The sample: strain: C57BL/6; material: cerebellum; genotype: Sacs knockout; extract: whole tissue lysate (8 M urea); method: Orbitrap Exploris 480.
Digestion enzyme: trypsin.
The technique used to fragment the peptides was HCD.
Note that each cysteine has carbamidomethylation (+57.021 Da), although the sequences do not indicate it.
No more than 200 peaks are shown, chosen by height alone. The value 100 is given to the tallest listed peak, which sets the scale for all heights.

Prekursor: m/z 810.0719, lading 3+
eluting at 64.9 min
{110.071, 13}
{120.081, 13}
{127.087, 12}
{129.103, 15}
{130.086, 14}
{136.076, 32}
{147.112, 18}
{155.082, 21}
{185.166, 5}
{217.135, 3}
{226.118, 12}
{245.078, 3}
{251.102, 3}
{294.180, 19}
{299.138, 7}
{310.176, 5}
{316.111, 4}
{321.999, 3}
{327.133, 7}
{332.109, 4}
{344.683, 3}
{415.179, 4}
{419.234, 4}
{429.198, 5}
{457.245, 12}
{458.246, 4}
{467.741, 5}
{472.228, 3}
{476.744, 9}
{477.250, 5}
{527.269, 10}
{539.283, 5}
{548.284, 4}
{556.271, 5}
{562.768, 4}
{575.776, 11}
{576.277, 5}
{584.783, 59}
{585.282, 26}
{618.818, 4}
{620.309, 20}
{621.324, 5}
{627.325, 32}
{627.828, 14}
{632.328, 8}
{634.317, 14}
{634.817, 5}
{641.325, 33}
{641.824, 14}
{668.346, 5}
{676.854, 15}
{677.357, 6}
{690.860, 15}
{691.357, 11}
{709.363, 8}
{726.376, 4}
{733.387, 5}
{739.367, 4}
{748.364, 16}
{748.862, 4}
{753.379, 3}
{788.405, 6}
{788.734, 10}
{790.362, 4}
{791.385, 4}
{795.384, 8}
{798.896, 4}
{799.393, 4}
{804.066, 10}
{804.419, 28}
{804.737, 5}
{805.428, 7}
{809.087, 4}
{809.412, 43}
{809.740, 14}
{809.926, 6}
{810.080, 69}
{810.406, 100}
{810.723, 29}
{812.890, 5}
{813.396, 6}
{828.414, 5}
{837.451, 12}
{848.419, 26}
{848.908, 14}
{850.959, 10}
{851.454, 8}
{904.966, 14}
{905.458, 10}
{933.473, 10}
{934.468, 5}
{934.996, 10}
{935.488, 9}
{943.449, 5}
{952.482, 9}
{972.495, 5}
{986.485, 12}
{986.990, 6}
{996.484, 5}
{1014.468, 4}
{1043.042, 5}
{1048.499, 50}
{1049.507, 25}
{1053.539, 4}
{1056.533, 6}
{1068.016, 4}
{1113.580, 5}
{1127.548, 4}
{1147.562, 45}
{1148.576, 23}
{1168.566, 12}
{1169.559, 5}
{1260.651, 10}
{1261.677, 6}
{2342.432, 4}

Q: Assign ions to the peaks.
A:
ion	m/z
y1+ +K	147.112
y2+ +F	294.180
y3+ +Y	457.245
y4+ +Y	620.309
y5+ +I	733.387
y6+ +A	804.419
y7+ +E	933.473
y8+ +D	1048.499
y9+ +V	1147.562
y10+ +I	1260.651
b2+ +GP	155.082
b3+ +A	226.118
b7+	709.363
b8+ +K	837.451
b8++	419.234
b9+ +D	952.482
b9++	476.744
b10+ +T	1053.539
b10++	527.269
b11+ +D	1168.566
b11++	584.783
b12++ +I	641.325
b13++ +V	690.860
b14++ +D	748.364
b15++ +E	812.890
b16++ +A	848.419
b17++ +I	904.966
b18++ +Y	986.485
b19++ +Y	1068.016
y1-H2O+	129.103
y1-NH3+	130.086
b9-H2O++	467.741
b11-H2O++	575.776
b12-H2O++	632.328
b14-H2O++	739.367
a2+	127.087
precursor-H2O+++	804.066
internal DE	245.078
internal YY-CO	299.138
internal DEA	316.111
internal YY	327.133
internal DTD	332.109
internal VDEA	415.179
internal DEAI	429.198
imm(F)	120.081
imm(Y)	136.076
y3+ isotope	458.246
b9++ isotope	477.250
b11-H2O++ isotope	576.277
b11++ isotope	585.282
b12++ isotope	641.824
b13++ isotope	691.357
b14++ isotope	748.862
y6+ isotope	805.428
b15++ isotope	813.396
y7+ isotope	934.468
b18++ isotope	986.990
y8+ isotope	1049.507
b11+ isotope	1169.559

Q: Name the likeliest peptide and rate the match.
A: GPAPRETKDTDIVDEAIYYFK (confidence 99%)